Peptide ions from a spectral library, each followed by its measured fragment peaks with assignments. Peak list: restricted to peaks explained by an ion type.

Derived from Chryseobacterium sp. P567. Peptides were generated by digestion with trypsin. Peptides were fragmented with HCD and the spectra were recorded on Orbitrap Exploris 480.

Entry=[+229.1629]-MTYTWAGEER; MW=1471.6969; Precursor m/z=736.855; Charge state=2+
m/e  RelativeIntensity  annotation
158.09  17  y1-NH3
159.09  31  immonium W
175.12  90  y1
187.07  10  internal GE
230.17  100  cleaved tag
287.13  15  y2-NH3
304.16  91  y2
333.22  33  a1
361.21  47  b1
462.26  34  b2
473.20  12  y4-NH3
490.23  11  y4
561.26  16  y5
597.33  11  a3
625.32  35  b3
708.36  17  b4-H2O
726.37  71  b4
727.85  24  parent-H2O^2
747.34  20  y6
848.39  25  y7
884.45  15  a5
912.45  33  b5
983.48  32  b6
1011.45  30  y8
1040.50  27  b7
1112.50  60  y9
1141.55  11  a8
1169.55  39  b8
1298.58  18  b9
Est. probability: 0.99

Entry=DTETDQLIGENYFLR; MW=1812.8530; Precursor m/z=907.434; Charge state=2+
m/e  RelativeIntensity  annotation
120.08  19  immonium F
136.08  16  immonium Y
175.12  30  y1
189.09  8  a2
199.07  25  b2-H2O
217.08  16  b2
244.09  11  internal DQ
288.20  7  y2
328.11  24  b3-H2O
345.14  13  internal TDQ
695.34  10  y5-NH3
712.38  15  y5
803.34  8  b7
898.44  100  y7
1011.52  60  y8
1124.61  34  y9
1252.67  14  y10
1367.70  12  y11
1468.74  7  y12
Est. probability: 0.99